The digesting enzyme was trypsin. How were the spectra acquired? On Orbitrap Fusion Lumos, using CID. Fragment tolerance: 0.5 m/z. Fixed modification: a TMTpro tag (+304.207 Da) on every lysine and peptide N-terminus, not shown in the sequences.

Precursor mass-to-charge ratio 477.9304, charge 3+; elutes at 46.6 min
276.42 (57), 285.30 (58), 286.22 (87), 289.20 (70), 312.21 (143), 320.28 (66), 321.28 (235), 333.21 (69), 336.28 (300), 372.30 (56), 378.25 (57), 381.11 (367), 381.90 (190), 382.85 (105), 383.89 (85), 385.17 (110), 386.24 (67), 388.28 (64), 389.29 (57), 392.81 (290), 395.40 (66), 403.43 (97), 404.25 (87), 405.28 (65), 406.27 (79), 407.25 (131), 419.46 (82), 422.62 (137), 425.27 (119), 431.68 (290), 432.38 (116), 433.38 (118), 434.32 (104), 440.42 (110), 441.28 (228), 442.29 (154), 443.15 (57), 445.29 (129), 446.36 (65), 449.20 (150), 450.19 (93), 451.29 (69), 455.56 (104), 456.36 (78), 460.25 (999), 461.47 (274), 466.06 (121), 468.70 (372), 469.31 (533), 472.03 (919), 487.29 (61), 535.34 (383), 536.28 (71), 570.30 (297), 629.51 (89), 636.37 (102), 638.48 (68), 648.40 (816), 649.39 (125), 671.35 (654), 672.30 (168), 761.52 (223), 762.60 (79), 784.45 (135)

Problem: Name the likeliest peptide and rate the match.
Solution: TEILTEEHR 99%

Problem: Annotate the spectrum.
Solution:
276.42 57 ?
285.30 58 ?
286.22 87 ?
289.20 70 ?
312.21 143 y2
320.28 66 ?
321.28 235 ?
333.21 69 ?
336.28 300 y5(2+)
372.30 56 b4-H2O(2+)
378.25 57 a1
381.11 367 b4(2+)
381.90 190 ?
382.85 105 ?
383.89 85 ?
385.17 110 ?
386.24 67 ?
388.28 64 ?
389.29 57 ?
392.81 290 y6(2+)
395.40 66 ?
403.43 97 ?
404.25 87 ?
405.28 65 ?
406.27 79 b1
407.25 131 ?
419.46 82 ?
422.62 137 ?
425.27 119 ?
431.68 290 ?
432.38 116 ?
433.38 118 ?
434.32 104 ?
440.42 110 ?
441.28 228 y3
442.29 154 ?
443.15 57 ?
445.29 129 ?
446.36 65 ?
449.20 150 y7(2+)
450.19 93 ?
451.29 69 ?
455.56 104 ?
456.36 78 ?
460.25 999 ?
461.47 274 ?
466.06 121 ?
468.70 372 ?
469.31 533 ?
472.03 919 parent-H2O(3+)
487.29 61 b6-H2O(2+)
535.34 383 b2
536.28 71 b2 13C
570.30 297 y4
629.51 89 b8(2+)
636.37 102 ?
638.48 68 ?
648.40 816 b3
649.39 125 b3 13C
671.35 654 y5
672.30 168 y5 13C
761.52 223 b4
762.60 79 b4 13C
784.45 135 y6

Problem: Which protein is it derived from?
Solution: Oxidation resistance protein 1 (mtd, A0A0B4K620), residues 1182 to 1190; the same sequence is also encoded elsewhere (other genes: 3).

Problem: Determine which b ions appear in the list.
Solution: b1, b2, b3, b4 and b8.

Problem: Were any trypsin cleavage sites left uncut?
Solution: None.

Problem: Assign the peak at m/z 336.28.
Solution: It is y5(2+) at m/z 336.28: the last 5 residues (TEEHR), charge 2+.